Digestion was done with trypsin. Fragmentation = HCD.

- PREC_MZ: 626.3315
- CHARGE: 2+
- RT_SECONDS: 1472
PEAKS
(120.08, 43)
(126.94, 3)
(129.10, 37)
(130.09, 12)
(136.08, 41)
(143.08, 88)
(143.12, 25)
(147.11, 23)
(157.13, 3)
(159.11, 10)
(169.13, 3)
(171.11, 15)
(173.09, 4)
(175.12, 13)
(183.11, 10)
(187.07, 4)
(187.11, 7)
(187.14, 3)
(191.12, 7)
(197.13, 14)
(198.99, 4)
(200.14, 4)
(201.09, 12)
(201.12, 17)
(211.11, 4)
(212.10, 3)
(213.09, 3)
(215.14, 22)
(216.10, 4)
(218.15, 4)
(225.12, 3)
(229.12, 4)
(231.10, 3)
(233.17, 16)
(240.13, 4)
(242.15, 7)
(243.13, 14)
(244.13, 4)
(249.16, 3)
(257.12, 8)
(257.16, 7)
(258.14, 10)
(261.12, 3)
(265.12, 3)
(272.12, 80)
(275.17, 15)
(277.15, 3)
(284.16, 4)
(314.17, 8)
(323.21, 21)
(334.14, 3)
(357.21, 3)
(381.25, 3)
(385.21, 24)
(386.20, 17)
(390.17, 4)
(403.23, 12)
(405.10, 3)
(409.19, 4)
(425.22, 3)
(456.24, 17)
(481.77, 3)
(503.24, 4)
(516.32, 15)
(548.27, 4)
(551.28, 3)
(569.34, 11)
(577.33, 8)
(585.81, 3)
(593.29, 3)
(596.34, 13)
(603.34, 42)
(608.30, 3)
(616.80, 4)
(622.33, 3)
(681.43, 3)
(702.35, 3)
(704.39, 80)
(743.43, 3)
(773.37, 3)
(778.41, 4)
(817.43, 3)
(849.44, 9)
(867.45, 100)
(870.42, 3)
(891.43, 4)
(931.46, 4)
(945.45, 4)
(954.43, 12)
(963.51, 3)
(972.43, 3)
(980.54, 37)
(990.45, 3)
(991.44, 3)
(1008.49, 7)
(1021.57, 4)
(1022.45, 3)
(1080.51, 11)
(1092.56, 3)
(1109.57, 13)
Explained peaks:
147.11  y1 +K
275.17  y2 +Q
403.23  y3 +Q
516.32  y4 +L
603.34  y5 +S
704.39  y6 +T
867.45  y7 +Y
980.54  y8 +L
143.08  b2 +AA
272.12  b3 +E
385.21  b4 +L
548.27  b5 +Y
849.44  b8 +TSL
129.10  y1-H2O
130.09  y1-NH3
257.16  y2-H2O
258.14  y2-NH3
386.20  y3-NH3
425.22  y7-H2O²⁺
963.51  y8-NH3
481.77  y8-H2O²⁺
1092.56  y9-NH3
244.13  a3
357.21  a4
173.09  internal AE-CO
183.11  internal SL-H2O
201.09  internal AE
201.12  internal SL
215.14  internal EL-CO
225.12  internal EL-H2O
242.15  internal LQ
243.13  internal EL
249.16  internal LY-CO
257.12  internal QQ
265.12  internal YT
277.15  internal LY
314.17  internal AEL
136.08  immonium Y
Leading candidate: AAELYTSLQQK
Probability: 0.99
Close rivals: -
Modifications: none
Molecular formula: C55H90N14O19
Calculated mass: 1250.6507 Da
Precursor mass error: -1.8 ppm
Explained intensity: 66%